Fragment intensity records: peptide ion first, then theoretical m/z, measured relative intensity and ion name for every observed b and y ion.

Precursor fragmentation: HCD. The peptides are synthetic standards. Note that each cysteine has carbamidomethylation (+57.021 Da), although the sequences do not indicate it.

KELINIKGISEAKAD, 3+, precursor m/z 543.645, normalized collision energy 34
- 134.045:713 y1
- 205.082:999 y2
- 258.145:428 b2
- 333.177:856 y3
- 356.224:143 b6^2
- 371.229:571 b3
- 404.214:713 y4
- 448.782:285 b8^2
- 459.748:428 y9^2
- 484.313:428 b4
- 533.257:285 y5
- 598.356:428 b5
- 620.289:856 y6
- 629.854:285 y12^2
- 648.880:285 b12^2
- 686.396:428 y13^2
- 711.440:713 b6
- 712.927:143 b13^2
- 733.373:143 y7
- 750.917:428 y14^2
- 790.394:999 y8
- 918.489:285 y9

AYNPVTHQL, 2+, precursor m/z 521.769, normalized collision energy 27
- 132.102:10 y1
- 235.108:340 b2
- 260.160:20 y2
- 347.698:170 y6^2
- 349.151:210 b3
- 397.219:70 y3
- 404.719:270 y7^2
- 486.251:20 y8^2
- 498.267:110 y4
- 597.336:60 y5
- 694.388:999 y6
- 808.431:440 y7

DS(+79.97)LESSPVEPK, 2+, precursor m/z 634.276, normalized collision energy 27
- 147.113:60 y1
- 244.166:589 y2
- 283.033:60 b2
- 373.208:80 y3
- 525.159:40 b4
- 569.329:430 y5
- 656.361:270 y6
- 743.393:999 y7
- 872.436:829 y8
- 985.520:80 y9

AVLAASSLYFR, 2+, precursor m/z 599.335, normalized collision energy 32
- 171.113:539 b2
- 175.119:80 y1
- 284.197:410 b3
- 322.187:60 y2
- 355.234:150 b4
- 426.271:30 b5
- 485.251:150 y3
- 513.303:10 b6
- 598.335:150 y4
- 685.367:330 y5
- 772.399:729 y6
- 843.436:979 y7
- 914.473:999 y8
- 1027.557:599 y9

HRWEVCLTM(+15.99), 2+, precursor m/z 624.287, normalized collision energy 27
- 166.053:999 y1
- 267.101:975 y2
- 294.167:143 b2
- 380.185:166 y3
- 434.698:500 b6^2
- 491.240:380 b7^2
- 540.216:166 y4
- 541.764:476 b8^2
- 609.289:309 b4
- 639.284:48 y5
- 708.358:500 b5
- 868.388:333 b6
- 981.472:809 b7
- 1082.520:452 b8
- 1110.507:71 y8

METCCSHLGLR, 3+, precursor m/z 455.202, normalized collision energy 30
- 175.119:330 y1
- 261.090:360 b2
- 288.203:100 y2
- 298.187:80 y5^2
- 341.703:80 y6^2
- 345.224:859 y3
- 362.138:30 b3
- 421.719:300 y7^2
- 458.309:619 y4
- 501.734:809 y8^2
- 552.258:999 y9^2
- 595.367:440 y5
- 616.779:280 y10^2
- 682.399:659 y6
- 842.430:879 y7
- 1002.461:230 y8

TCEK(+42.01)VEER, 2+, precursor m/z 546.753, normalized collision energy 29
- 175.119:100 y1
- 262.086:410 b2
- 304.162:210 y2
- 351.693:20 y5^2
- 391.128:80 b3
- 416.214:20 y6^2
- 433.204:310 y3
- 496.229:380 y7^2
- 532.273:400 y4
- 561.234:110 b4
- 660.302:30 b5
- 702.378:440 y5
- 831.421:999 y6
- 991.451:80 y7

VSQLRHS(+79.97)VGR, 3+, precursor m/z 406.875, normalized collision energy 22
- 175.119:20 y1
- 187.108:110 b2
- 232.140:20 y2
- 292.679:10 b5^2
- 318.137:20 y5^2
- 331.209:40 y3
- 361.209:30 b6^2
- 396.187:50 y6^2
- 444.708:20 b7^2
- 452.729:190 y7^2
- 498.207:20 y4
- 516.759:320 y8^2
- 560.275:999 y9^2
- 635.266:10 y5

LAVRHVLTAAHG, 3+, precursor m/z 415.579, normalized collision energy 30
- 185.128:967 b2
- 213.098:999 y2
- 284.135:273 y3
- 284.197:379 b3
- 289.182:368 b5^2
- 338.716:305 b6^2
- 355.172:189 y4
- 395.258:95 b7^2
- 440.298:273 b4
- 445.782:189 b8^2
- 456.220:547 y5
- 481.301:158 b9^2
- 516.819:74 b10^2
- 530.804:368 y10^2
- 566.323:747 y11^2
- 569.304:337 y6
- 577.357:978 b5
- 676.425:263 b6

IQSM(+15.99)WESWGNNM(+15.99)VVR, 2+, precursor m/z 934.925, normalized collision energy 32
- 175.119:270 y1
- 242.150:529 b2
- 274.187:180 y2
- 329.182:250 b3
- 373.256:130 y3
- 476.217:100 b4
- 520.291:80 y4
- 634.334:180 y5
- 662.297:80 b5
- 697.320:40 y11^2
- 748.377:150 y6
- 791.339:50 b6
- 805.398:999 y7
- 814.353:40 y13^2
- 878.371:20 b7
- 991.478:519 y8
- 1078.510:909 y9
- 1207.552:460 y10
- 1393.632:320 y11
- 1540.667:30 y12
- 1627.699:90 y13

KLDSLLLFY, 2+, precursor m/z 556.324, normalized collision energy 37
- 182.081:999 y1
- 242.186:60 b2
- 279.168:10 b5^2
- 329.150:619 y2
- 357.213:160 b3
- 444.245:60 b4
- 557.329:360 b5
- 670.413:789 b6
- 783.497:500 b7
- 930.566:60 b8

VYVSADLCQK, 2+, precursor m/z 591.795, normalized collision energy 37
- 147.113:80 y1
- 263.139:999 b2
- 275.171:190 y2
- 332.160:30 y5^2
- 362.207:30 b3
- 435.202:589 y3
- 449.239:10 b4
- 548.286:390 y4
- 663.313:220 y5
- 734.350:220 y6
- 821.382:739 y7
- 920.451:450 y8
- 1083.514:60 y9

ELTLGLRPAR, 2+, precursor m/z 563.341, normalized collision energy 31
- 175.119:539 y1
- 243.134:230 b2
- 343.209:549 y3
- 344.182:210 b3
- 391.753:70 y7^2
- 442.277:330 y8^2
- 498.819:999 y9^2
- 499.310:310 y4
- 669.415:210 y6
- 783.472:230 b7
- 883.547:160 y8
- 951.562:480 b9